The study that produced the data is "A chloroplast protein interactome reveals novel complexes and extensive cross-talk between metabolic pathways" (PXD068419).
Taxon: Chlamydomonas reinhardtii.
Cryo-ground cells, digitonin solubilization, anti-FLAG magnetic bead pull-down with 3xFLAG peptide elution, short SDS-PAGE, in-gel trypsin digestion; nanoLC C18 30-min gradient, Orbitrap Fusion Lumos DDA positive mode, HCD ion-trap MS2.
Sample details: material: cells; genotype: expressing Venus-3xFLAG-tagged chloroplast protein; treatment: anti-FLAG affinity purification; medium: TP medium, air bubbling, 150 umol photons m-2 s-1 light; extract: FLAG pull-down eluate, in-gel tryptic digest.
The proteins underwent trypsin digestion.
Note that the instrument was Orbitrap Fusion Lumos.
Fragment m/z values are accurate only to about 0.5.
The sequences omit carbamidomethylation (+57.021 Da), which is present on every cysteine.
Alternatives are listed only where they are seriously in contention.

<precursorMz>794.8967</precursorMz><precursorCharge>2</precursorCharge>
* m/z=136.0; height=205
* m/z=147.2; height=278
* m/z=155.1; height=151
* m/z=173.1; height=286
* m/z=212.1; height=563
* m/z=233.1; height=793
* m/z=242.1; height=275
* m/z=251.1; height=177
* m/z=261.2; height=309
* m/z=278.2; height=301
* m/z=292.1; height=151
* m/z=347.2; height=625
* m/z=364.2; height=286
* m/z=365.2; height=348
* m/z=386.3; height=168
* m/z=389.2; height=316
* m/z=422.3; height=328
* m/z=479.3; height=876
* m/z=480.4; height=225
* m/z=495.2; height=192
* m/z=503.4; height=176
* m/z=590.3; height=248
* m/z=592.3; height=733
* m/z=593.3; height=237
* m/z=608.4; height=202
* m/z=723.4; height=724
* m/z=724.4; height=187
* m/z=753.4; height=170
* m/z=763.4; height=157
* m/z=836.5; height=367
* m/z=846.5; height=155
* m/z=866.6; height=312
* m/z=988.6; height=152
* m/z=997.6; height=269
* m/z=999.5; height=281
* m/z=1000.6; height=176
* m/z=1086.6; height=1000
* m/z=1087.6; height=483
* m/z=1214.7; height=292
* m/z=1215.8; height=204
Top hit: GGPYKSYIMLGGSMK - 0.99
Modified residues: none
Calculated mass: 1587.7789 Da
Cleavages seen: 12 of 14
Species: Chlamydomonas reinhardtii
Measured neutral mass: 1587.779 Da
Residues whose order the peaks leave open: G1-P3
Ions assigned:
* m/z=136.0; height=205; ann=imm. Y
* m/z=147.2; height=278; ann=y1
* m/z=155.1; height=151; ann=?
* m/z=173.1; height=286; ann=?
* m/z=212.1; height=563; ann=b3
* m/z=233.1; height=793; ann=?
* m/z=242.1; height=275; ann=?
* m/z=251.1; height=177; ann=?
* m/z=261.2; height=309; ann=y2-NH3
* m/z=278.2; height=301; ann=y2
* m/z=292.1; height=151; ann=?
* m/z=347.2; height=625; ann=a4 or y3-H2O
* m/z=364.2; height=286; ann=?
* m/z=365.2; height=348; ann=y3
* m/z=386.3; height=168; ann=?
* m/z=389.2; height=316; ann=?
* m/z=422.3; height=328; ann=y4
* m/z=479.3; height=876; ann=y5
* m/z=480.4; height=225; ann=y5 isotope
* m/z=495.2; height=192; ann=?
* m/z=503.4; height=176; ann=b5
* m/z=590.3; height=248; ann=b6
* m/z=592.3; height=733; ann=y6
* m/z=593.3; height=237; ann=y6 isotope
* m/z=608.4; height=202; ann=?
* m/z=723.4; height=724; ann=y7
* m/z=724.4; height=187; ann=y7 isotope
* m/z=753.4; height=170; ann=b7
* m/z=763.4; height=157; ann=?
* m/z=836.5; height=367; ann=y8
* m/z=846.5; height=155; ann=?
* m/z=866.6; height=312; ann=b8
* m/z=988.6; height=152; ann=?
* m/z=997.6; height=269; ann=b9
* m/z=999.5; height=281; ann=y9
* m/z=1000.6; height=176; ann=y9 isotope
* m/z=1086.6; height=1000; ann=y10
* m/z=1087.6; height=483; ann=y10 isotope
* m/z=1214.7; height=292; ann=y11
* m/z=1215.8; height=204; ann=y11 isotope